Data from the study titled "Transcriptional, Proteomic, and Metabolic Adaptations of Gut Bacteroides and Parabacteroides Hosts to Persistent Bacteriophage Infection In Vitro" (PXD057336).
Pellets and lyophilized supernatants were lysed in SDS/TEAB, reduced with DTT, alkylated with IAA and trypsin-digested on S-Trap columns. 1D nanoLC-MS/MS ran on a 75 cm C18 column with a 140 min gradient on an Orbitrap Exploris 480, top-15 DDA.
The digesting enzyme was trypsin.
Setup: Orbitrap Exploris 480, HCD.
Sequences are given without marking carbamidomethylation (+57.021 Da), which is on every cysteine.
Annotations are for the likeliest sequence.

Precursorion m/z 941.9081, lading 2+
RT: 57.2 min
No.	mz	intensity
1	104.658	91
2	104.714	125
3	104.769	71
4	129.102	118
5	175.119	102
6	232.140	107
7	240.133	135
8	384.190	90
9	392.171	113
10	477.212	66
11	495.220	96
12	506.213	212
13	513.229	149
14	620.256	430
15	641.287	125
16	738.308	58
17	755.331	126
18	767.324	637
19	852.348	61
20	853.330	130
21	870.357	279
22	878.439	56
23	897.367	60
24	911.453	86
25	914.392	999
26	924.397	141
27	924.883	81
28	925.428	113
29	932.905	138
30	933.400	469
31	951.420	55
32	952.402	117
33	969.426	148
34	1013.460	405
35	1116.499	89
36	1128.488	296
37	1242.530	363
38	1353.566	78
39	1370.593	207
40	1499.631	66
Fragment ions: 175.12 is y1 | 232.14 is y2 | 392.17 is y3 | 506.21 is y4 | 620.26 is y5 | 767.32 is y6 | 914.39 is y7 | 1013.46 is y8 | 1128.49 is y9 | 1242.53 is y10 | 1370.59 is y11 | 1499.63 is y12 | 240.13 is b2 | 384.19 is b4 | 513.23 is b5 | 641.29 is b6 | 755.33 is b7 | 870.36 is b8 | 969.43 is b9 | 1116.50 is b10 | 897.37 is y7-NH3 | 1353.57 is y11-NH3 | 495.22 is b5-H2O | 738.31 is b7-NH3 | 852.35 is b8-H2O | 853.33 is b8-NH3 | 951.42 is b9-H2O | 952.40 is b9-NH3 | 932.91 is p-H2O++ | 933.40 is p-NH3++
Shortlist:
#1 (pyro)-QKGSEQNDVFFNNCGR (firm, 99%)
Intensity explained: 87%
Backbone bonds with an ion: 13 of 15
Precursor neutral mass: 1881.802 Da